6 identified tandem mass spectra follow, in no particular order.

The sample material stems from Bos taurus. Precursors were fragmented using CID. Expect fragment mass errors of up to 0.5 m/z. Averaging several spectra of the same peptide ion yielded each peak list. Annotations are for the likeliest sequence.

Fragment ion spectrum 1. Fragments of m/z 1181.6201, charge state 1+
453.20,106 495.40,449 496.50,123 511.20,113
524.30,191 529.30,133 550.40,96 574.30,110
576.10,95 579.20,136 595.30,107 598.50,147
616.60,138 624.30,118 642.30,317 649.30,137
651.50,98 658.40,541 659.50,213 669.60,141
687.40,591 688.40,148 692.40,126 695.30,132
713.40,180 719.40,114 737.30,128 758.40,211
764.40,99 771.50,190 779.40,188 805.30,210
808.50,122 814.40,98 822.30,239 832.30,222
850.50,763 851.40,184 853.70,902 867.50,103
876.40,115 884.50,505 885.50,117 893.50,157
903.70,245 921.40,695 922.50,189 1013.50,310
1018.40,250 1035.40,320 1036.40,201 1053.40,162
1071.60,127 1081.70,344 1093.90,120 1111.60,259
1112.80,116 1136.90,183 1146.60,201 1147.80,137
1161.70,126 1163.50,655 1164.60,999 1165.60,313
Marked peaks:
y4: 495.40
y5 +Y: 658.40
y6 +L: 771.50
y7 +L: 884.50
y8 +E: 1013.50
b5: 524.30
b6 +Y: 687.40
b7 +Y: 850.50
b8 +A: 921.40
b9 +N: 1035.40
b7-18: 832.30
a8: 893.50
prec-18: 1163.50
prec-17: 1164.60
y4 M+1: 496.50
y5 M+1: 659.50
b6 M+1: 688.40
b7 M+1: 851.40
y7 M+1: 885.50
b8 M+1: 922.50
b9 M+1: 1036.40
First choice: APELLYYANK, probability 0.99
Theoretical neutral mass: 1180.6128 Da; Share of listed intensity explained: 51%; Bond coverage: 8 of 9

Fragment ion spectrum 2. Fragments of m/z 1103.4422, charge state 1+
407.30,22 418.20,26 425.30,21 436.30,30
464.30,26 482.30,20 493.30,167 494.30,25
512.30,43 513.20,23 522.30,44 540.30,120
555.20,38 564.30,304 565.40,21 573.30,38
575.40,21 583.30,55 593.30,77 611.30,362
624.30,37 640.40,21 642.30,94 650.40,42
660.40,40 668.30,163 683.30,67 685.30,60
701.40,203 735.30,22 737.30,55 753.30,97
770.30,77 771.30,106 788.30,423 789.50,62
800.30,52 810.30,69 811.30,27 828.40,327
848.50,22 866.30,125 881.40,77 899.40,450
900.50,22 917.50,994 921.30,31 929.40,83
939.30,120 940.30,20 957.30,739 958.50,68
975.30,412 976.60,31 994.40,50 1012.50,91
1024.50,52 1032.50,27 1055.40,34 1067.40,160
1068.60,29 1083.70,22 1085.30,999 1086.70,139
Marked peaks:
y4: 493.30
y5 +A: 564.30
y6 +H: 701.40
y7 +S: 788.30
y8 +E: 917.50
b5: 540.30
b6 +A: 611.30
b7 +G: 668.30
b8 +C[Carbamidomethyl]: 828.40
b9 +E: 957.30
y8-18: 899.40
b9-18: 939.30
a9: 929.40
y4 M+1: 494.30
y5 M+1: 565.40
y8-18 M+1: 900.50
b9-18 M+1: 940.30
First choice: ADESHAGC[Carbamidomethyl]EK, probability 0.99
Theoretical neutral mass: 1102.4349 Da; Share of listed intensity explained: 55%; Bond coverage: 8 of 9

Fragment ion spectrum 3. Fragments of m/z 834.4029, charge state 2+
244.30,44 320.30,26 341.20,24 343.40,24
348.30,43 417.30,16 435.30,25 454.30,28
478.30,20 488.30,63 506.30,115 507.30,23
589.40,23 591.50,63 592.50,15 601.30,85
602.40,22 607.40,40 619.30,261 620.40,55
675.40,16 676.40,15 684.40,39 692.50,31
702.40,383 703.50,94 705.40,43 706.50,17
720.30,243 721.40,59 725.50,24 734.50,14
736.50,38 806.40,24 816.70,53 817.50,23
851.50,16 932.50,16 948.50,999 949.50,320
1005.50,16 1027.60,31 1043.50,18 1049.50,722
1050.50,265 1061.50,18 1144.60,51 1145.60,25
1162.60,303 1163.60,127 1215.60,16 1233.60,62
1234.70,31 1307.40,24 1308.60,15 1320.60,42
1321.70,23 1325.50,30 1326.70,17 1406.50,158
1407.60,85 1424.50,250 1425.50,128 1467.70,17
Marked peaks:
y2 +PK: 244.30
y3 +V: 343.40
y5 +TY: 607.40
y6 +E: 736.50
y8 +PD: 948.50
y9 +T: 1049.50
y10 +L: 1162.60
y11 +A: 1233.60
y12 +S: 1320.60
b3 +PCF: 348.30
b4 +S: 435.30
b6 +AL: 619.30
b7 +T: 720.30
b9 +PD: 932.50
b10 +E: 1061.50
b12 +TY: 1325.50
b13 +V: 1424.50
y5-18: 589.40
y11-18: 1215.60
y13-18^2: 725.50
b6-18: 601.30
b7-18: 702.40
b10-18: 1043.50
b13-18: 1406.50
y4 or b5: 506.30
b6-18 M+1: 602.40
b6 M+1: 620.40
b7-18 M+1: 703.50
b7 M+1: 721.40
y8 M+1: 949.50
y9 M+1: 1050.50
y10 M+1: 1163.60
y11 M+1: 1234.70
y12 M+1: 1321.70
b12 M+1: 1326.70
b13-18 M+1: 1407.60
b13 M+1: 1425.50
First choice: PCFSALTPDETYVPK, probability 0.99
Theoretical neutral mass: 1666.7913 Da; Share of listed intensity explained: 87%; Bond coverage: 9 of 14

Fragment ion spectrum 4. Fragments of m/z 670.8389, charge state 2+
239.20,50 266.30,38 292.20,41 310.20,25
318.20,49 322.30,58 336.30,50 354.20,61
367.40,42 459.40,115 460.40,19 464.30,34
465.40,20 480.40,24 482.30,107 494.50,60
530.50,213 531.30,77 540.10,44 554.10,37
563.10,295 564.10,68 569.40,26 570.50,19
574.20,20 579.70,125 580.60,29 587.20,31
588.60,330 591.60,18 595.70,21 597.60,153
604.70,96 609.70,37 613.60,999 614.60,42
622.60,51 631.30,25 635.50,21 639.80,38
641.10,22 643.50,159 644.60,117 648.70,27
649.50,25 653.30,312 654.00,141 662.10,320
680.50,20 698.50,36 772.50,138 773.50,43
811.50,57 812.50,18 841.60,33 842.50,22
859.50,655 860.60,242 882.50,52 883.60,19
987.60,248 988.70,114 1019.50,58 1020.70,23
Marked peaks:
y2 +RF: 322.30
y3 +H: 459.40
y4 +A: 530.50
y5 +I: 643.50
y6 +E: 772.50
y7 +S: 859.50
y8 +K: 987.60
y9^2 +H: 563.10
y10^2 +T: 613.60
b3 +DTH: 354.20
b4 +K: 482.30
b5 +S: 569.40
b6 +E: 698.50
b7 +I: 811.50
b8 +A: 882.50
b9 +H: 1019.50
b10^2 +R: 588.60
y7-18: 841.60
b3-18: 336.30
b4-18: 464.30
prec-18^2: 662.10
y3 M+1: 460.40
y6 M+1: 773.50
b7 M+1: 812.50
y7 M+1: 860.60
b8 M+1: 883.60
y8 M+1: 988.70
First choice: DTHKSEIAHRF, probability 0.99
Theoretical neutral mass: 1339.6633 Da; Share of listed intensity explained: 69%; Bond coverage: 10 of 10

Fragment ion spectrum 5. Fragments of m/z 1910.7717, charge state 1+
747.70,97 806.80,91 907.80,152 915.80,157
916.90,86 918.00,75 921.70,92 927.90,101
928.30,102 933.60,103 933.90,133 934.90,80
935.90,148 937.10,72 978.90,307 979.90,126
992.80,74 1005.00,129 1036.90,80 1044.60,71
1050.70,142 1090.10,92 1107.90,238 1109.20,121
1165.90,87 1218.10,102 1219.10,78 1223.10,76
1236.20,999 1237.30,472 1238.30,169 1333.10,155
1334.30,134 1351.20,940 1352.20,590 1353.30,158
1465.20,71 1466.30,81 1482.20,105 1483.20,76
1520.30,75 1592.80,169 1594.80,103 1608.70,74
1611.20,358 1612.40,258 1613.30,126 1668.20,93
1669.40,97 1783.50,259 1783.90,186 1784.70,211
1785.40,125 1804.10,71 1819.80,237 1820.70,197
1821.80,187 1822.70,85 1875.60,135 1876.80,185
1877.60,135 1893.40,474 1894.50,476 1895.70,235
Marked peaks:
y7: 747.70
y8 +C[Carbamidomethyl]: 907.80
y9 +A: 978.90
y10 +E: 1107.90
b8: 933.60
b14-18: 1592.80
y9 M+1: 979.90
First choice: C[Pyro-carbamidomethyl]C[Carbamidomethyl]AADDKEAC[Carbamidomethyl]FAVEGPK, probability 0.90
Theoretical neutral mass: 1909.7645 Da; Share of listed intensity explained: 10%; Bond coverage: 4 of 16

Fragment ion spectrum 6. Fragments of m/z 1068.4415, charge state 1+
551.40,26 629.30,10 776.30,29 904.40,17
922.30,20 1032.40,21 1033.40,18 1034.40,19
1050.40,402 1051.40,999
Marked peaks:
y4: 551.40
b6-17: 776.30
prec-18: 1050.40
prec-17: 1051.40
First choice: QNC[Carbamidomethyl]DQFEK, probability 0.90
Theoretical neutral mass: 1067.4342 Da; Share of listed intensity explained: 93%; Bond coverage: 1 of 7